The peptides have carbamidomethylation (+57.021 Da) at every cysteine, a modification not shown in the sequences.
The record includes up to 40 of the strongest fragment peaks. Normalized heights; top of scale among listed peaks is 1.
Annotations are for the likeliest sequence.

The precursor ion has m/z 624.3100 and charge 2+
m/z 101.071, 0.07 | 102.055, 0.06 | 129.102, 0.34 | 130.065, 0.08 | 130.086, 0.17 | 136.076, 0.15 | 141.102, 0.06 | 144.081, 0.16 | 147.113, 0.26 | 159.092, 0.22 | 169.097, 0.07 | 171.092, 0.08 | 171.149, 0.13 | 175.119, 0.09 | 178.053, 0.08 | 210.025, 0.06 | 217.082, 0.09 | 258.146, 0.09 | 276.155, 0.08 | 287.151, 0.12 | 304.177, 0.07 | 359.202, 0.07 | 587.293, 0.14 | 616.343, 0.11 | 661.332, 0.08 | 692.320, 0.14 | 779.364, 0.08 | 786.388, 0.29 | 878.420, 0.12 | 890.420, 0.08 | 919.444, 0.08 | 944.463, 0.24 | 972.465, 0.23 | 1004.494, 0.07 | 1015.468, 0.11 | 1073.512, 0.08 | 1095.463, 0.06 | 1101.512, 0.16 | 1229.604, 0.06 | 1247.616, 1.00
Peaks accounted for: y1 (147.113) | y2 (276.155) | y6 (661.332) | b2 (304.177) | b5 (587.293) | b8 (786.388) | b9 (972.465) | b10 (1101.512) | y1-H2O (129.102) | y1-NH3 (130.086) | y2-H2O (258.146) | b2-NH3 (287.151) | a10 (1073.512) | p (1247.616) | imm E (102.055) | imm W (159.092)
Proposed sequence: FRPADAGAWEK, secure
Matched intensity: 59%
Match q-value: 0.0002
Precursor neutral mass: 1246.605 Da
Order taken from the database: F1-R2, P3-D5, A6-A8

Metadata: Proteins were subjected to digestion with trypsin. The peak lists were processed by MaxQuant, which moves fragments of known charge to their 1+ m/z.